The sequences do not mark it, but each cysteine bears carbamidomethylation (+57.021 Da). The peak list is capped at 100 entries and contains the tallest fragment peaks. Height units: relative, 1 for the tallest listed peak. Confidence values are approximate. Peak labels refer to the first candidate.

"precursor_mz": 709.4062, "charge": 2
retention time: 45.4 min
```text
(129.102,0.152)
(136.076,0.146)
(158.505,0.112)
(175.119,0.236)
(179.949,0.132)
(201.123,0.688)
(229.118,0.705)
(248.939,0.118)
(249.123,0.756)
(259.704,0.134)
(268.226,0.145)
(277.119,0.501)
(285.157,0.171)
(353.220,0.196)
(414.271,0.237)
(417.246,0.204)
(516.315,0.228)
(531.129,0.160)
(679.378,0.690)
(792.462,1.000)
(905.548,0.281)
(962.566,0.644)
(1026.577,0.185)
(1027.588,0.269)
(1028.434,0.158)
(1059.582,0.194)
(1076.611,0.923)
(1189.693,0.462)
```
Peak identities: 792.462 = y6, 1076.611 = y9, 229.118 = b2, 679.378 = y5, 201.123 = a2, 962.566 = y8, 1189.693 = y10, 905.548 = y7, 175.119 = y1, 516.315 = y4, 417.246 = y3, 1059.582 = y9-NH3, 285.157 = int(LNG), 136.076 = imm(Y)
Best hit: VELNGLLYVIER, probability 99%
Modified residues: none
Chemical formula: C65H108N16O19
Precursor mass error: +0.1 ppm
Bonds covered: 9 of 11
Species: Flavobacterium johnsoniae
Observed mass: 1416.798 Da

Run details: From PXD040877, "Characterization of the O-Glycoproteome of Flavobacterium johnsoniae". Species sampled: Flavobacterium johnsoniae UW101. Experimental condition: strain: UW101; extract: SDS-PAGE gel bands, trypsin digest. Peptides were produced with trypsin as the protease. Data acquired on Orbitrap Fusion Lumos.